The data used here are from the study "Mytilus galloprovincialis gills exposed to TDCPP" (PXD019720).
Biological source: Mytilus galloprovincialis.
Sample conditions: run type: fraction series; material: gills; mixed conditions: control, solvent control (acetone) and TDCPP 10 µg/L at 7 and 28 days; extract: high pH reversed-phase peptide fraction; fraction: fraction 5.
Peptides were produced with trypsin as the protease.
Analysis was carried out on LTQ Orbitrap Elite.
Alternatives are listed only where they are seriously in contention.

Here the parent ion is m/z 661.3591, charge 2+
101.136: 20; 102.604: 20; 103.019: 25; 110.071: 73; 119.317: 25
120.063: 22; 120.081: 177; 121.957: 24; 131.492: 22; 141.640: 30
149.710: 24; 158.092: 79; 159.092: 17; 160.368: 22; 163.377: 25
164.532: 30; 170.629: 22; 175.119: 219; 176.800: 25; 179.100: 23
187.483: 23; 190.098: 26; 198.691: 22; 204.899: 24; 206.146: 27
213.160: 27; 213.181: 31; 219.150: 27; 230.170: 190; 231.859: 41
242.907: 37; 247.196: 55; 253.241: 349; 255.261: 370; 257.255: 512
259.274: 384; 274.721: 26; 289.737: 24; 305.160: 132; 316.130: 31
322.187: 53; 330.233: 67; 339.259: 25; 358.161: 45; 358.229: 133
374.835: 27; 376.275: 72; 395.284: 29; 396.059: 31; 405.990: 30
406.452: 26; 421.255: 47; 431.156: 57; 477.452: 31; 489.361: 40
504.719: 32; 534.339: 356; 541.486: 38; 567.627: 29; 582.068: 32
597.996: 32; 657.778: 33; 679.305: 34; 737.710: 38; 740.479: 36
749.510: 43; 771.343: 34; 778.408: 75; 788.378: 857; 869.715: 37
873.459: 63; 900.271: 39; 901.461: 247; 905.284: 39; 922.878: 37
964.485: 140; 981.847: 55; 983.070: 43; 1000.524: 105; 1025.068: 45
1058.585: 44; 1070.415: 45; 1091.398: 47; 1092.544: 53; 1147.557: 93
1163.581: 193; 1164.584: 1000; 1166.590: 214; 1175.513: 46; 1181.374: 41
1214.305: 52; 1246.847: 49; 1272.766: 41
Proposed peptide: [TMT6plex]-QWEDLVFR - 99%
Elemental formula: C59[13C]4H93N14[15N]O16; Precursor error: +0.5 ppm; Bond coverage: 6 of 7; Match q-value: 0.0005; Organism: Mytilus galloprovincialis; Order not fixed by the main ion series: E3-D4
Annotated peaks: 120.081 imm F, 158.092 y(1)-NH3, 159.092 imm W, 175.119 y(1), 230.170 whole tag, 305.160 y(2)-NH3, 322.187 y(2), 330.233 a(1), 358.161 EDL internal, 358.229 b(1), 421.255 y(3), 431.156 WED internal, 534.339 y(4), 771.343 b(4)-NH3, 778.408 y(6), 788.378 b(4), 873.459 a(5), 901.461 b(5), 964.485 y(7), 1000.524 b(6)